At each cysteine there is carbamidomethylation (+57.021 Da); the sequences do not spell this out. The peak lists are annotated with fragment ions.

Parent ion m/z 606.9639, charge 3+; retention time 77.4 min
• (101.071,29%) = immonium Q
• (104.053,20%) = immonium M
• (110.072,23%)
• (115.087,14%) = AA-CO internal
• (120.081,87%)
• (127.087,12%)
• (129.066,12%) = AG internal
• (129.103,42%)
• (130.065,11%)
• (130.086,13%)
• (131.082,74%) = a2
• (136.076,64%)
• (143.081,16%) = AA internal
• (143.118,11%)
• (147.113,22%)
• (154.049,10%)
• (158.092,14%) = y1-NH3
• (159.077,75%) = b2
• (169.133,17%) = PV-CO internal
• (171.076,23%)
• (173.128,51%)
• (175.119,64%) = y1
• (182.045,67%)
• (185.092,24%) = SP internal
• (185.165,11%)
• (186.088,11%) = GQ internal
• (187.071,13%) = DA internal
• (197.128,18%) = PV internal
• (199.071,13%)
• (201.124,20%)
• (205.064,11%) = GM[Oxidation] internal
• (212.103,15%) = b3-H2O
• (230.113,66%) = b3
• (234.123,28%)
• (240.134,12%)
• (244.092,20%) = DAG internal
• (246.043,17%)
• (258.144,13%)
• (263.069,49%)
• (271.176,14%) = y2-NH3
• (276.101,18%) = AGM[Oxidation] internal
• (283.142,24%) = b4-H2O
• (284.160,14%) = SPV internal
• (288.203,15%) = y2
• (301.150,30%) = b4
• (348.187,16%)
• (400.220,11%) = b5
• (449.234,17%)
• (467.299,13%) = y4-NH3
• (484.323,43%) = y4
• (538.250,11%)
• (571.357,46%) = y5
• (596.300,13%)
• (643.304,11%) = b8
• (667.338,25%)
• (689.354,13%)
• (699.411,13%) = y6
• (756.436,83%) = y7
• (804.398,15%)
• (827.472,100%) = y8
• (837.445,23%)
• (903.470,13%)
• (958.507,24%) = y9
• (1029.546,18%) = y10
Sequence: SAAAVDAGM[Oxidation]AMAGQSPVLR (prob. 98%)
Formula: C74H127N23O26S2
Monoisotopic mass: 1817.8764 Da
Error: -3.6 ppm
Explained intensity: 57%
Cleavages seen: 14 of 18
Protein match: Polypyrimidine tract-binding protein 1 (PTBP1, P26599)
Position in protein: 167-185
Protein's organism: Homo sapiens
Order taken from the database: S1-A2, D6-G8, P16-V17

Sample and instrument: Sampled organism(s): Homo sapiens. How were the ions fragmented? By HCD.